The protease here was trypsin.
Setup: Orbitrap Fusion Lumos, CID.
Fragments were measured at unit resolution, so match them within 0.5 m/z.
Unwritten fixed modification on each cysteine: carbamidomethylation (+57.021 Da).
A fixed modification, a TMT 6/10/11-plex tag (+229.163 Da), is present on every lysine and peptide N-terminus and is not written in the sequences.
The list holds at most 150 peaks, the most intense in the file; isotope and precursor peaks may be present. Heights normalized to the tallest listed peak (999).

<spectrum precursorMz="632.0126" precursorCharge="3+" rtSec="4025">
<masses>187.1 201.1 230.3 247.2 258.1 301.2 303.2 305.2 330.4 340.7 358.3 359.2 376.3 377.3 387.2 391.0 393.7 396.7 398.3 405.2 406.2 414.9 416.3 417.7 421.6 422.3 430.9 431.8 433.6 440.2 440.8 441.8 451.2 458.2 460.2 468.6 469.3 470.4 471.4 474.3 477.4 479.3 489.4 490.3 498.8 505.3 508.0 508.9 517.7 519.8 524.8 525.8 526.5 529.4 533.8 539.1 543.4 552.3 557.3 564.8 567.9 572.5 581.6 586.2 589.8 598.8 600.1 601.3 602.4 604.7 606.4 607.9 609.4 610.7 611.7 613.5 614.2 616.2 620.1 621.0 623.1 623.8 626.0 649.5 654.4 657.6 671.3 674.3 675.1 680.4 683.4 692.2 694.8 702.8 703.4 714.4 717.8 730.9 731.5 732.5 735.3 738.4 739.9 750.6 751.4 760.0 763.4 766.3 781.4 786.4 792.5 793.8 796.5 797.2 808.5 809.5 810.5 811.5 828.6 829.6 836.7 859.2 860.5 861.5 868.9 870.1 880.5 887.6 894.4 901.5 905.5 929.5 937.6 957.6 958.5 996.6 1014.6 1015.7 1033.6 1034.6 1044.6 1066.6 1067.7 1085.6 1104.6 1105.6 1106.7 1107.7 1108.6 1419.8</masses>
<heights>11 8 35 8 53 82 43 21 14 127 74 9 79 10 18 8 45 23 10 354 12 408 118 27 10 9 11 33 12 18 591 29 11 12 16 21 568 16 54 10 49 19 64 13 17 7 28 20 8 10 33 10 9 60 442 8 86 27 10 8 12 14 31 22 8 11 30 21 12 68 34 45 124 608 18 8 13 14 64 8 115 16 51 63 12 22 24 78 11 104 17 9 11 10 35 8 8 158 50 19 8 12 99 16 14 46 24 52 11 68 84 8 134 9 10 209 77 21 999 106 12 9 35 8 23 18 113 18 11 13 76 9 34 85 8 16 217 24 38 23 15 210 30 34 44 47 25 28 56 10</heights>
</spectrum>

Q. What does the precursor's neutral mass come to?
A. The neutral mass is 1893.016 Da, from (m/z − 1.00728) × 3.

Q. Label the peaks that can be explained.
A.
828.6  y7+
440.8  b8++
469.3  b9++
533.8  b10++
414.9  y7++
405.2  b7++
1014.6  y9+
1066.6  b10+
809.5  b7+
730.9  b14-H2O++
796.5  b15++
340.7  b6++
609.4  b5+
416.3  y3+
880.5  b8+
829.6  y7+ iso1
680.4  b6+
739.9  b14++ or y15-H2O++
543.4  y10++
957.6  y8+
301.2  b1+
529.4  y4+
731.5  y6+
477.4  b3-H2O+
607.9  y11++
303.2  y2+
860.5  b16++
1085.6  y10+
937.6  b9+
431.8  b8-H2O++
508.0  y9++
552.3  b4+
1015.7  y9+ iso1
732.5  y6+ iso1
958.5  y8+ iso1

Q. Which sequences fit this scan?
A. APPGGAEAGEPTTLLQR
Match probability: 0.99